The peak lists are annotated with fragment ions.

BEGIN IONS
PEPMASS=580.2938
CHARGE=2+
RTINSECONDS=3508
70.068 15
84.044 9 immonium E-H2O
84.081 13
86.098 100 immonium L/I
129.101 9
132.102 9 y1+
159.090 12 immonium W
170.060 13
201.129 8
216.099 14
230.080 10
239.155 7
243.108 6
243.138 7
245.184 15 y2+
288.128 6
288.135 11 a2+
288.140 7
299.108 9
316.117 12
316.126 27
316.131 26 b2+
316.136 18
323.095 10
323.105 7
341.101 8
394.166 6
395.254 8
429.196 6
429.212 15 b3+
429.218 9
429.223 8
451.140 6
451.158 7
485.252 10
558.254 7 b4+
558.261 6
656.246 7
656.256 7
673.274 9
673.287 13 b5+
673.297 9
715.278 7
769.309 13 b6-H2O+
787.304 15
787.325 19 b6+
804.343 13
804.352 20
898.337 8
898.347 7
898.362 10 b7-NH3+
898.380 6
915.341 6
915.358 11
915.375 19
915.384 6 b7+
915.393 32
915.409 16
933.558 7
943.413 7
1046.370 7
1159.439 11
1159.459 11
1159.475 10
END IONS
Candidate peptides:
- WEIEDNQLL: 90%
PTMs: none; Chemical formula: C52H78N12O18; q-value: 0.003; Taxon: Homo sapiens; Precursor neutral mass: 1158.573 Da

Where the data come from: Sample source (organism): Homo sapiens. Experimental condition: strain: LCL 721.220; material: B-lymphoblast cell line; genotype: HLA-B*44:02 with tapasin; extract: MHC class I immunoaffinity purified peptides, acid eluted; fraction: 6. These are peptides measured without any protease digest. Tandem mass spectra were obtained on TripleTOF 5600.